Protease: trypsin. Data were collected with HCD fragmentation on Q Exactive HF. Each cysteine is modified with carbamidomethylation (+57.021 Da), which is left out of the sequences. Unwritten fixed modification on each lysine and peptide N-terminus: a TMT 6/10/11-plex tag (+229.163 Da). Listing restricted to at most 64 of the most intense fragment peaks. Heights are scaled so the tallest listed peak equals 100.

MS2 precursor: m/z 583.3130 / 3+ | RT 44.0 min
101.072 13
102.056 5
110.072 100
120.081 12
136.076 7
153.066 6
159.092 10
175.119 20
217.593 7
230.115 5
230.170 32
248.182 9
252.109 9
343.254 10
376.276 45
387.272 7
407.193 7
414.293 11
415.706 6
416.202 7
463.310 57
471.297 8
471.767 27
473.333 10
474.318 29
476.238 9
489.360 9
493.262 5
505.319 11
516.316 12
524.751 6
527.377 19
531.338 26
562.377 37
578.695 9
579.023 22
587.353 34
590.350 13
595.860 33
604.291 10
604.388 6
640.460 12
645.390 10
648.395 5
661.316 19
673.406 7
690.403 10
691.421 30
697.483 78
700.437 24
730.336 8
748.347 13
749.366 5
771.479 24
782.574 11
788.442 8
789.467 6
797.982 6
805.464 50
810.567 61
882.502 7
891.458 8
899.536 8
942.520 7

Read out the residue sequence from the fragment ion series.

Precursor record: m/z 583.3130 | charge 3+ | neutral mass 1746.917 Da.

With water plus a proton (19.018) as the starting point, the y ladder from the C-terminus reads:
y1 175.119: +156.101 = R
y3 387.272: +212.153 = a gap that fits L/I + V (order open)
y4 516.316: +129.044 = E
y5 587.353: +71.037 = A
y6 700.437: +113.084 = L/I
y7 771.479: +71.042 = A
y8 899.536: +128.057 = Q
Intact peptide (MH+) less the final y ion: 848.39 = a gap that this step does not resolve

Series: b; read from: N-terminus; start: a proton (1.007):
b2 476.238: +475.231 = a gap that fits D + M, after taking off the terminal +229.16 (order open)
b3 604.291: +128.053 = Q
b4 661.316: +57.025 = G
b5 748.347: +87.031 = S

b 748.347 plus y 899.536 differs from the neutral mass plus two protons by 101.05 = T

The steps fix (475.231 Da)QGSTQALAE(212.153 Da)R, where a mass stands for residues that they leave open. Leu and Ile weigh the same, so both are written L.

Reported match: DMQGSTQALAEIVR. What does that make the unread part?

[TMT6plex]-DM weighs 475.230, for the gap of 475.231.
IV weighs 212.152, for the gap of 212.153.
Peptide mass: 1746.914 Da (calculated).

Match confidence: confident, 99%
Peak identities:
587.353	y(5)
230.170	intact tag
700.437	y(6)
771.479	y(7)
175.119	y(1)
661.316	b(4)
748.347	b(5)
101.072	Imm-Q
516.316	y(4)
604.291	b(3)
476.238	b(2)
730.336	b(5)-H2O
899.536	y(8)
882.502	y(8)-NH3
387.272	y(3)
102.056	Imm-E